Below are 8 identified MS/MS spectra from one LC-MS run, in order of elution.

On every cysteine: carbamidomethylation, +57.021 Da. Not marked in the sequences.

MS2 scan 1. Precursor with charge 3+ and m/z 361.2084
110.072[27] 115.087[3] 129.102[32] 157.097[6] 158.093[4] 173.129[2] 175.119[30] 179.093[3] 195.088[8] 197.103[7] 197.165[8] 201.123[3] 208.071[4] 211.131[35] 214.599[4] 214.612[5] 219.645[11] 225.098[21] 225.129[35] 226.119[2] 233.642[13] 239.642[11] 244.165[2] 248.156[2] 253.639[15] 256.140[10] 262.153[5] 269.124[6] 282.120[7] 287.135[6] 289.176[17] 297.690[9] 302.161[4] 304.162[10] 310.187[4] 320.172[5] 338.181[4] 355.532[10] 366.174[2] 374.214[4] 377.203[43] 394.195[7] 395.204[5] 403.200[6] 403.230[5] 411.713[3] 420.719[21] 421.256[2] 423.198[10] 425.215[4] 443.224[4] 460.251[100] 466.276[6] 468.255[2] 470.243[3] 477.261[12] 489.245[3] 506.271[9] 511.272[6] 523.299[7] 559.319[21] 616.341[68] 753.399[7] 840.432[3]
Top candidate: KISHGVGVER
Confidence: high
Fragment annotation:
110.072[27][imm H] 115.087[3][unknown] 129.102[32][internal GV-CO] 157.097[6][internal GV] 158.093[4][y1-NH3] 173.129[2][internal IS-CO] 175.119[30][y1] 179.093[3][unknown] 195.088[8][internal HG] 197.103[7][internal SH-CO] 197.165[8][unknown] 201.123[3][internal IS] 208.071[4][unknown] 211.131[35][unknown] 214.599[4][unknown] 214.612[5][unknown] 219.645[11][unknown] 225.098[21][internal SH] 225.129[35][b4-NH3²⁺] 226.119[2][unknown] 233.642[13][b4²⁺] 239.642[11][unknown] 244.165[2][unknown] 248.156[2][unknown] 253.639[15][b5-NH3²⁺] 256.140[10][unknown] 262.153[5][b5²⁺] 269.124[6][unknown] 282.120[7][internal SHG] 287.135[6][y2-NH3] 289.176[17][unknown] 297.690[9][unknown] 302.161[4][unknown] 304.162[10][y2] 310.187[4][unknown] 320.172[5][internal ISH-H2O] 338.181[4][internal ISH] 355.532[10][precursor-NH3³⁺] 366.174[2][unknown] 374.214[4][unknown] 377.203[43][y7²⁺] 394.195[7][unknown] 395.204[5][internal ISHG] 403.200[6][unknown] 403.230[5][y3] 411.713[3][y8-H2O²⁺] 420.719[21][y8²⁺] 421.256[2][unknown] 423.198[10][unknown] 425.215[4][unknown] 443.224[4][y4-NH3] 460.251[100][y4] 466.276[6][b4] 468.255[2][y9-H2O²⁺] 470.243[3][unknown] 477.261[12][y9²⁺] 489.245[3][unknown] 506.271[9][b5-NH3] 511.272[6][unknown] 523.299[7][b5] 559.319[21][y5] 616.341[68][y6] 753.399[7][y7] 840.432[3][y8]

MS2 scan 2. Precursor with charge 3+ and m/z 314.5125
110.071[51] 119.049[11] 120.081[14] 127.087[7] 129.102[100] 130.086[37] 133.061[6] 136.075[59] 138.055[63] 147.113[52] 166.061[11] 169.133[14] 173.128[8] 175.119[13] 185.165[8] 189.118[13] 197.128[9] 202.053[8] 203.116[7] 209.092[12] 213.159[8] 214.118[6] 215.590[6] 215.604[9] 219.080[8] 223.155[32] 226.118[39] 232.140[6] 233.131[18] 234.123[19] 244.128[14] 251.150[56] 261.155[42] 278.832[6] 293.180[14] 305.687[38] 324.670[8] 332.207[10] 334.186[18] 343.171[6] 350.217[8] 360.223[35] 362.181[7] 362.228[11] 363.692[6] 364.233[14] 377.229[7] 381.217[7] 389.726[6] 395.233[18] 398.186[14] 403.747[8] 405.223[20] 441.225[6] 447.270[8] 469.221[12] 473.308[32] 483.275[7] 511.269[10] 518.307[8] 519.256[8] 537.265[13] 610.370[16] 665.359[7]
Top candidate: SMLHIVNK
Confidence: high
Fragment annotation:
110.071[51][imm H] 119.049[11][unknown] 120.081[14][unknown] 127.087[7][unknown] 129.102[100][y1-H2O] 130.086[37][y1-NH3] 133.061[6][unknown] 136.075[59][unknown] 138.055[63][unknown] 147.113[52][y1] 166.061[11][unknown] 169.133[14][unknown] 173.128[8][unknown] 175.119[13][unknown] 185.165[8][unknown] 189.118[13][unknown] 197.128[9][unknown] 202.053[8][unknown] 203.116[7][unknown] 209.092[12][unknown] 213.159[8][unknown] 214.118[6][unknown] 215.590[6][unknown] 215.604[9][unknown] 219.080[8][b2] 223.155[32][unknown] 226.118[39][unknown] 232.140[6][unknown] 233.131[18][unknown] 234.123[19][unknown] 244.128[14][y2-NH3] 251.150[56][unknown] 261.155[42][y2] 278.832[6][unknown] 293.180[14][unknown] 305.687[38][y5²⁺] 324.670[8][unknown] 332.207[10][unknown] 334.186[18][unknown] 343.171[6][unknown] 350.217[8][internal HIV] 360.223[35][y3] 362.181[7][unknown] 362.228[11][y6²⁺] 363.692[6][unknown] 364.233[14][internal LHI] 377.229[7][unknown] 381.217[7][unknown] 389.726[6][unknown] 395.233[18][unknown] 398.186[14][unknown] 403.747[8][unknown] 405.223[20][unknown] 441.225[6][a4] 447.270[8][unknown] 469.221[12][b4] 473.308[32][y4] 483.275[7][unknown] 511.269[10][unknown] 518.307[8][unknown] 519.256[8][unknown] 537.265[13][unknown] 610.370[16][y5] 665.359[7][unknown]

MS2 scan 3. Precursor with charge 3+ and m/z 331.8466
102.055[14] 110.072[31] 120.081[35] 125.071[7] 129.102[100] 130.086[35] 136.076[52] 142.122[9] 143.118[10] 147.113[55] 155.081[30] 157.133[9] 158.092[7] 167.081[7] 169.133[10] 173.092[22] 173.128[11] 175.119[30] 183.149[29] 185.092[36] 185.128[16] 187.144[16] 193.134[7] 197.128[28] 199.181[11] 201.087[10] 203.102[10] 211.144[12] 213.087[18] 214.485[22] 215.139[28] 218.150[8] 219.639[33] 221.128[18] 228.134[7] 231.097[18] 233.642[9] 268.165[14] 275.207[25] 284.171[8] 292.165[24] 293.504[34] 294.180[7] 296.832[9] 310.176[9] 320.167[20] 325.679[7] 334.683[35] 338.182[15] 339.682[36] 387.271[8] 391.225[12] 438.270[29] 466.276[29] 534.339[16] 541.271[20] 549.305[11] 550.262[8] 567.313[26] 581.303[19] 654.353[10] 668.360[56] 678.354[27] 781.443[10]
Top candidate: DPLTEYKK
Confidence: high
Fragment annotation:
102.055[14][imm E] 110.072[31][unknown] 120.081[35][unknown] 125.071[7][unknown] 129.102[100][y1-H2O] 130.086[35][y1-NH3] 136.076[52][imm Y] 142.122[9][unknown] 143.118[10][unknown] 147.113[55][y1] 155.081[30][unknown] 157.133[9][unknown] 158.092[7][unknown] 167.081[7][unknown] 169.133[10][unknown] 173.092[22][unknown] 173.128[11][unknown] 175.119[30][unknown] 183.149[29][unknown] 185.092[36][a2] 185.128[16][unknown] 187.144[16][unknown] 193.134[7][unknown] 197.128[28][unknown] 199.181[11][unknown] 201.087[10][unknown] 203.102[10][unknown] 211.144[12][unknown] 213.087[18][b2] 214.485[22][unknown] 215.139[28][unknown] 218.150[8][unknown] 219.639[33][y3²⁺] 221.128[18][unknown] 228.134[7][unknown] 231.097[18][unknown] 233.642[9][unknown] 268.165[14][unknown] 275.207[25][y2] 284.171[8][unknown] 292.165[24][unknown] 293.504[34][y7³⁺] 294.180[7][unknown] 296.832[9][unknown] 310.176[9][unknown] 320.167[20][unknown] 325.679[7][y5-H2O²⁺] 334.683[35][y5²⁺] 338.182[15][unknown] 339.682[36][unknown] 387.271[8][unknown] 391.225[12][y6²⁺] 438.270[29][y3] 466.276[29][unknown] 534.339[16][unknown] 541.271[20][unknown] 549.305[11][y4-H2O] 550.262[8][unknown] 567.313[26][y4] 581.303[19][unknown] 654.353[10][unknown] 668.360[56][y5] 678.354[27][unknown] 781.443[10][y6]

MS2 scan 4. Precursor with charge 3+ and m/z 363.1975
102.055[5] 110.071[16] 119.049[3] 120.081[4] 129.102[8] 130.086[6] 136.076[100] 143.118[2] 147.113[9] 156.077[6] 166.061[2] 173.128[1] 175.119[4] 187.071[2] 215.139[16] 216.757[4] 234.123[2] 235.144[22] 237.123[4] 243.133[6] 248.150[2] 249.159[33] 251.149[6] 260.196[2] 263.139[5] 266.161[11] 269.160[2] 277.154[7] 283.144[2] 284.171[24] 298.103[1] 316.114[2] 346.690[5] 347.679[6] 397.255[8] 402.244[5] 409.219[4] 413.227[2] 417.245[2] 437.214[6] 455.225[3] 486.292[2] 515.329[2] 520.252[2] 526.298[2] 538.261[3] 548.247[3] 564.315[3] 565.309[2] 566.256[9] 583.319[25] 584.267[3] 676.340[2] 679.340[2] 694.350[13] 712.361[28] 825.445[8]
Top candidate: VYLEGEIHK
Confidence: high
Fragment annotation:
102.055[5][imm E] 110.071[16][imm H] 119.049[3][unknown] 120.081[4][unknown] 129.102[8][y1-H2O] 130.086[6][y1-NH3] 136.076[100][imm Y] 143.118[2][unknown] 147.113[9][y1] 156.077[6][unknown] 166.061[2][unknown] 173.128[1][unknown] 175.119[4][unknown] 187.071[2][internal EG] 215.139[16][internal LE-CO] 216.757[4][unknown] 234.123[2][unknown] 235.144[22][a2] 237.123[4][unknown] 243.133[6][internal LE] 248.150[2][unknown] 249.159[33][internal YL-CO] 251.149[6][internal IH] 260.196[2][unknown] 263.139[5][b2] 266.161[11][y2-H2O] 269.160[2][unknown] 277.154[7][internal YL] 283.144[2][unknown] 284.171[24][y2] 298.103[1][internal EGE-H2O] 316.114[2][internal EGE] 346.690[5][unknown] 347.679[6][y6-H2O²⁺] 397.255[8][y3] 402.244[5][unknown] 409.219[4][unknown] 413.227[2][y7²⁺] 417.245[2][unknown] 437.214[6][internal GEIH] 455.225[3][unknown] 486.292[2][unknown] 515.329[2][unknown] 520.252[2][unknown] 526.298[2][y4] 538.261[3][unknown] 548.247[3][unknown] 564.315[3][unknown] 565.309[2][y5-H2O] 566.256[9][unknown] 583.319[25][y5] 584.267[3][unknown] 676.340[2][unknown] 679.340[2][unknown] 694.350[13][y6-H2O] 712.361[28][y6] 825.445[8][y7]

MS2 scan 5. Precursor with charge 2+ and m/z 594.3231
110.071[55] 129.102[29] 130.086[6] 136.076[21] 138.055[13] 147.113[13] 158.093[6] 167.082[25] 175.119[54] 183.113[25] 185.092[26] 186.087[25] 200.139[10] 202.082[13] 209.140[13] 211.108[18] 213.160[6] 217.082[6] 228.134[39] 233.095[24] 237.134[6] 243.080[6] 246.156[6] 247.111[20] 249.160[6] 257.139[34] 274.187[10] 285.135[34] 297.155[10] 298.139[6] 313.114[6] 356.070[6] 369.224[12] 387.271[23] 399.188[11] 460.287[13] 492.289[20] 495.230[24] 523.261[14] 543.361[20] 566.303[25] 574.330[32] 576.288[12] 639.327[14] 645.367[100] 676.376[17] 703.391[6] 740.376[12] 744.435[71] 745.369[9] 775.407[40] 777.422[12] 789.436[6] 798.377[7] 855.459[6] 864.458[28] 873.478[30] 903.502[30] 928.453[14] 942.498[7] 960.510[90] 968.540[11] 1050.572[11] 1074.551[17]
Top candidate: LNSEVANTLAR
Confidence: high
Fragment annotation:
110.071[55][unknown] 129.102[29][unknown] 130.086[6][unknown] 136.076[21][unknown] 138.055[13][unknown] 147.113[13][unknown] 158.093[6][y1-NH3] 167.082[25][unknown] 175.119[54][y1] 183.113[25][unknown] 185.092[26][unknown] 186.087[25][unknown] 200.139[10][a2] 202.082[13][unknown] 209.140[13][unknown] 211.108[18][b2-NH3] 213.160[6][unknown] 217.082[6][unknown] 228.134[39][b2] 233.095[24][unknown] 237.134[6][unknown] 243.080[6][unknown] 246.156[6][y2] 247.111[20][unknown] 249.160[6][unknown] 257.139[34][unknown] 274.187[10][unknown] 285.135[34][unknown] 297.155[10][b3-H2O] 298.139[6][b3-NH3] 313.114[6][unknown] 356.070[6][unknown] 369.224[12][unknown] 387.271[23][unknown] 399.188[11][unknown] 460.287[13][y4] 492.289[20][unknown] 495.230[24][unknown] 523.261[14][unknown] 543.361[20][unknown] 566.303[25][unknown] 574.330[32][y5] 576.288[12][unknown] 639.327[14][unknown] 645.367[100][y6] 676.376[17][unknown] 703.391[6][unknown] 740.376[12][unknown] 744.435[71][y7] 745.369[9][unknown] 775.407[40][unknown] 777.422[12][unknown] 789.436[6][unknown] 798.377[7][unknown] 855.459[6][y8-H2O] 864.458[28][unknown] 873.478[30][y8] 903.502[30][unknown] 928.453[14][unknown] 942.498[7][unknown] 960.510[90][y9] 968.540[11][unknown] 1050.572[11][unknown] 1074.551[17][y10]

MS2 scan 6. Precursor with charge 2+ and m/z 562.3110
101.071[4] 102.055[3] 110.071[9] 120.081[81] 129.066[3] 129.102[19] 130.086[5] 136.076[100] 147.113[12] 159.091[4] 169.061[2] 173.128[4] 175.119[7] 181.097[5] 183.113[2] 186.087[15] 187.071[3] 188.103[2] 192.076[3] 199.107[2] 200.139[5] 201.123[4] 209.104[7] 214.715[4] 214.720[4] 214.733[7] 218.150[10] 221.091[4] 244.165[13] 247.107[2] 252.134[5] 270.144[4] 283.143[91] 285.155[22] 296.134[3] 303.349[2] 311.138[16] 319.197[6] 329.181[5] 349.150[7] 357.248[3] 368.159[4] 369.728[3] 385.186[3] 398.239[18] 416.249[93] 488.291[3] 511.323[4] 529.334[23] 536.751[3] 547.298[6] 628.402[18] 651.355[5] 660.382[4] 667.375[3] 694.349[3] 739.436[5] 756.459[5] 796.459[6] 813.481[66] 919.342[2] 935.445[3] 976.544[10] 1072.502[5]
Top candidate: FYGQVLPTAK
Confidence: high
Fragment annotation:
101.071[4][imm Q] 102.055[3][unknown] 110.071[9][unknown] 120.081[81][imm F] 129.066[3][unknown] 129.102[19][y1-H2O] 130.086[5][y1-NH3] 136.076[100][imm Y] 147.113[12][y1] 159.091[4][unknown] 169.061[2][unknown] 173.128[4][unknown] 175.119[7][unknown] 181.097[5][internal PT-H2O] 183.113[2][unknown] 186.087[15][internal GQ] 187.071[3][unknown] 188.103[2][unknown] 192.076[3][unknown] 199.107[2][internal PT] 200.139[5][y2-H2O] 201.123[4][y2-NH3] 209.104[7][unknown] 214.715[4][unknown] 214.720[4][unknown] 214.733[7][unknown] 218.150[10][y2] 221.091[4][internal YG] 244.165[13][unknown] 247.107[2][unknown] 252.134[5][internal PTA-H2O] 270.144[4][internal PTA] 283.143[91][a2] 285.155[22][internal GQV] 296.134[3][unknown] 303.349[2][unknown] 311.138[16][b2] 319.197[6][y3] 329.181[5][unknown] 349.150[7][internal YGQ] 357.248[3][unknown] 368.159[4][b3] 369.728[3][y7-H2O²⁺] 385.186[3][unknown] 398.239[18][y4-H2O] 416.249[93][y4] 488.291[3][unknown] 511.323[4][y5-H2O] 529.334[23][y5] 536.751[3][unknown] 547.298[6][unknown] 628.402[18][y6] 651.355[5][unknown] 660.382[4][unknown] 667.375[3][unknown] 694.349[3][unknown] 739.436[5][y7-NH3] 756.459[5][y7] 796.459[6][y8-NH3] 813.481[66][y8] 919.342[2][unknown] 935.445[3][unknown] 976.544[10][y9] 1072.502[5][unknown]

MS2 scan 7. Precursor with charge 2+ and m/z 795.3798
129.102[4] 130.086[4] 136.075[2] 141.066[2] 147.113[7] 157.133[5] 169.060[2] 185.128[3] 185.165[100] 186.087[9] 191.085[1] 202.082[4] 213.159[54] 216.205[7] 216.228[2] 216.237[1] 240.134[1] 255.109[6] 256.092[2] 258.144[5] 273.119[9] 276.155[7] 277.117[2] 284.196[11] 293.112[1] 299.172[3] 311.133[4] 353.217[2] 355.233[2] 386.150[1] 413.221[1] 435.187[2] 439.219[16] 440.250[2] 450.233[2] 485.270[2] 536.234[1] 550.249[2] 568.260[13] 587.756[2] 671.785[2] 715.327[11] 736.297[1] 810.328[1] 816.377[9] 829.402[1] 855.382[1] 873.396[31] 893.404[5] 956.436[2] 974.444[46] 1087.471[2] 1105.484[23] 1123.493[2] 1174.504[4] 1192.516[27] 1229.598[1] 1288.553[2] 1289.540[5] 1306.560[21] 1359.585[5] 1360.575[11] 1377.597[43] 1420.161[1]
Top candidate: VIANSMTGTFEYEK
Confidence: high
Fragment annotation:
129.102[4][y1-H2O] 130.086[4][y1-NH3] 136.075[2][imm Y] 141.066[2][unknown] 147.113[7][y1] 157.133[5][internal IA-CO] 169.060[2][unknown] 185.128[3][internal IA] 185.165[100][a2] 186.087[9][internal AN] 191.085[1][unknown] 202.082[4][internal NS] 213.159[54][b2] 216.205[7][unknown] 216.228[2][unknown] 216.237[1][unknown] 240.134[1][unknown] 255.109[6][internal ANS-H2O] 256.092[2][unknown] 258.144[5][y2-H2O] 273.119[9][internal ANS] 276.155[7][y2] 277.117[2][internal FE] 284.196[11][b3] 293.112[1][internal EY] 299.172[3][internal IAN] 311.133[4][unknown] 353.217[2][unknown] 355.233[2][unknown] 386.150[1][unknown] 413.221[1][unknown] 435.187[2][internal GTFE] 439.219[16][y3] 440.250[2][unknown] 450.233[2][unknown] 485.270[2][b5] 536.234[1][unknown] 550.249[2][y4-H2O] 568.260[13][y4] 587.756[2][y10-H2O²⁺] 671.785[2][unknown] 715.327[11][y5] 736.297[1][unknown] 810.328[1][unknown] 816.377[9][y6] 829.402[1][unknown] 855.382[1][y7-H2O] 873.396[31][y7] 893.404[5][unknown] 956.436[2][y8-H2O] 974.444[46][y8] 1087.471[2][y9-H2O] 1105.484[23][y9] 1123.493[2][unknown] 1174.504[4][y10-H2O] 1192.516[27][y10] 1229.598[1][unknown] 1288.553[2][y11-H2O] 1289.540[5][y11-NH3] 1306.560[21][y11] 1359.585[5][y12-H2O] 1360.575[11][y12-NH3] 1377.597[43][y12] 1420.161[1][unknown]

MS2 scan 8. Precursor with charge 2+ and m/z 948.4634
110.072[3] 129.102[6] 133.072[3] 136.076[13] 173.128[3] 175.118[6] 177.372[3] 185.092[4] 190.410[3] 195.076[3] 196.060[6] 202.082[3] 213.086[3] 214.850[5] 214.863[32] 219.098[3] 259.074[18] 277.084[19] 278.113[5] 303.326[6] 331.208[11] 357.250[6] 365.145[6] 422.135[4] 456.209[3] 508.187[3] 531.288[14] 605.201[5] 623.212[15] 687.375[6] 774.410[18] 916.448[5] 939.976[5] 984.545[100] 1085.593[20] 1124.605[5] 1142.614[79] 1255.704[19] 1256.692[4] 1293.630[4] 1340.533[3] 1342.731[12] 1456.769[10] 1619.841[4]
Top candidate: EM[Oxidation]YNSLGTPISGVAEGVR
Confidence: high
Fragment annotation:
110.072[3][unknown] 129.102[6][unknown] 133.072[3][unknown] 136.076[13][imm Y] 173.128[3][unknown] 175.118[6][y1] 177.372[3][unknown] 185.092[4][unknown] 190.410[3][unknown] 195.076[3][unknown] 196.060[6][unknown] 202.082[3][internal NS] 213.086[3][b2-CH4SO] 214.850[5][unknown] 214.863[32][unknown] 219.098[3][unknown] 259.074[18][b2-H2O] 277.084[19][b2] 278.113[5][internal YN] 303.326[6][unknown] 331.208[11][y3] 357.250[6][unknown] 365.145[6][internal YNS] 422.135[4][b3-H2O] 456.209[3][unknown] 508.187[3][unknown] 531.288[14][y5] 605.201[5][unknown] 623.212[15][b5-H2O] 687.375[6][y7] 774.410[18][y8] 916.448[5][unknown] 939.976[5][unknown] 984.545[100][y10] 1085.593[20][y11] 1124.605[5][y12-H2O] 1142.614[79][y12] 1255.704[19][y13] 1256.692[4][unknown] 1293.630[4][unknown] 1340.533[3][unknown] 1342.731[12][y14] 1456.769[10][y15] 1619.841[4][y16]

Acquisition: Metaproteogenomic study of filamentous chemosynthetic microbial biofilms at a shallow-water CO2/H2S gas vent, comparing a young biofilm (grown 4 days on glass slides) with an established filament community on rocks. One sample of each stage was analysed by label-free metaproteomics, with metagenomes used for protein identification. Conditions of this sample: organism: microbial mat metagenome (Epsilon- and Gammaproteobacteria); material: filamentous microbial biofilm; setting: shallow-water marine gas vent, about 3 m depth; extract: total protein, Laemmli buffer and urea, in-gel trypsin digest; method: label-free nanoLC-MS/MS, C18, Q Exactive HF, data-dependent acquisition. Proteolytic enzyme: trypsin.